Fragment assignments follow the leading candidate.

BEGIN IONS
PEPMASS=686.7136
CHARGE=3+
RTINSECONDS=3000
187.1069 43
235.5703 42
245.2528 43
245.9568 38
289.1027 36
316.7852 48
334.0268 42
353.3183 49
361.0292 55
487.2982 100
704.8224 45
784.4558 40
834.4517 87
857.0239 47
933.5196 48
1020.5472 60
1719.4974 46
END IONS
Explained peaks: 487.2982 is y5, 834.4517 is y8 +M[Dioxidation]AL, 933.5196 is y9 +V, 1020.5472 is y10 +S
Proposed sequence: IADTVGIATPVSVM[Dioxidation]ALGAALR
Chance of being right: 0.40
Observed mass: 2057.119 Da

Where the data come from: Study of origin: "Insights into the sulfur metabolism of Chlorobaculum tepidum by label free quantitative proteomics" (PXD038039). The material is from Chlorobaculum tepidum TLS. Experimental condition: material: extracellular sulfur globules; time: 40 hours post incubation. Enzyme used for proteolysis: trypsin. Dissociation method: HCD.